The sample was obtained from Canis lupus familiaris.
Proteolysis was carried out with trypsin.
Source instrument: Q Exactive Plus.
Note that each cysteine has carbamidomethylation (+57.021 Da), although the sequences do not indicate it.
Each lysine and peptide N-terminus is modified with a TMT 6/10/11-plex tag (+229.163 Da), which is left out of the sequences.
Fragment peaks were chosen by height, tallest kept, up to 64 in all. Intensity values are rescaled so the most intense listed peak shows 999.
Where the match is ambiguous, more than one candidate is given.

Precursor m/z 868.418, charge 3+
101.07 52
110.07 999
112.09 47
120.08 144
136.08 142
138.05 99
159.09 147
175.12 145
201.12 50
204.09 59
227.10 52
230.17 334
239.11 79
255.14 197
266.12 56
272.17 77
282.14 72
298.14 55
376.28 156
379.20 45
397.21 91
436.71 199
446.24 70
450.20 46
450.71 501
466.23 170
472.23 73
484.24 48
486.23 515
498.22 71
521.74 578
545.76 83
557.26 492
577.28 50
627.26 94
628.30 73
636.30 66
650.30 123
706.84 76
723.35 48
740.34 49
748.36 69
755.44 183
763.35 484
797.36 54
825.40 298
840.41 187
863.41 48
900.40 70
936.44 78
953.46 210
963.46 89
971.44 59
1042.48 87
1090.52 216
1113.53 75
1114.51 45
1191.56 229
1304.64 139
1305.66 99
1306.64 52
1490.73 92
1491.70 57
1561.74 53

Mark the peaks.
101.07  Imm-Q
110.07  Imm-H
112.09  Imm-R-NH3
120.08  Imm-F
159.09  Imm-W
175.12  y1
230.17  cleaved tag
239.11  int. TH
266.12  int. HQ
446.24  b2
450.71  b6++
486.23  b7++
521.74  b8++
545.76  y10++
557.26  b9++
577.28  b3
650.30  b10++
706.84  b11++
748.36  b12-H2O++
763.35  b5
825.40  y8
900.40  b6
936.44  y9-NH3
953.46  y9
971.44  b7
1042.48  b8
1090.52  y10
1191.56  y11
1304.64  y12
1490.73  y13

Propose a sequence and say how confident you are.
SEMADHAAAWLTHQGGFQGGFR (99%)

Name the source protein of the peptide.
C4a anaphylatoxin (LOC481722, A0A8P0PB17), residues 1433 to 1454; it is shared, with other genes numbering 1.

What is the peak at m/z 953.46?
m/z 953.46 represents y9, namely the last 9 residues (QGGFQGGFR), charge 1+.

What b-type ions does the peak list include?
b2, b3, b5, b6, b7, b8, b9, b10 and b11.

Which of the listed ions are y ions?
y1, y8, y9, y10, y11, y12 and y13.